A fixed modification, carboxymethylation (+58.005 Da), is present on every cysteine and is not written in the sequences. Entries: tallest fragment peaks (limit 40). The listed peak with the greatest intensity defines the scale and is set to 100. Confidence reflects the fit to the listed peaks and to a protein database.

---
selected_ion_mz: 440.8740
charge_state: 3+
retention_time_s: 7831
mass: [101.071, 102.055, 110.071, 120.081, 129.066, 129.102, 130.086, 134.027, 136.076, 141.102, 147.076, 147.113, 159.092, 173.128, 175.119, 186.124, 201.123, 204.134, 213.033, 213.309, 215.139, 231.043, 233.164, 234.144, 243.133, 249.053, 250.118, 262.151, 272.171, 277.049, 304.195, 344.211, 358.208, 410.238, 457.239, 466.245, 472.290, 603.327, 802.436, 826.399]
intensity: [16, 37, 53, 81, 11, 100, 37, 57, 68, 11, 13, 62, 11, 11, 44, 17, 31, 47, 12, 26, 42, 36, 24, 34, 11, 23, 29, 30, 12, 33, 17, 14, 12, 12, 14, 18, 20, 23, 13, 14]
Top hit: CDLEDERVVGK (confidence 0.99)
Modifications: only the fixed ones
Calculated monoisotopic mass: 1319.6027 Da
Share of listed intensity explained: 40%
Measured neutral mass: 1319.600 Da
Assignments: E immonium (102.055) | y1-H2O (129.102) | y1-NH3 (130.086) | a1 (134.027) | y1 (147.113) | y2-H2O (186.124) | y2 (204.134) | a2 (249.053) | b2 (277.049) | y6(2+) (344.211) | y8-H2O(2+) (457.239) | y8(2+) (466.245) | y7 (802.436)

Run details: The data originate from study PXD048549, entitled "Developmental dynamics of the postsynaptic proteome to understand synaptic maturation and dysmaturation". The study's record names Callithrix jacchus and Mus musculus. The study tracks how the protein composition of the postsynaptic density changes during brain development in mice (2 to 12 weeks) and common marmosets (0 to 24 months) using label-free proteomics of purified postsynaptic density fractions. This dataset holds a single marmoset brain run, so it supports no within-dataset comparison. Sample conditions: health: normal; time: adult; extract: postsynaptic density fraction. Enzyme: trypsin. Fragment spectra were generated by HCD and measured on Q Exactive HF-X.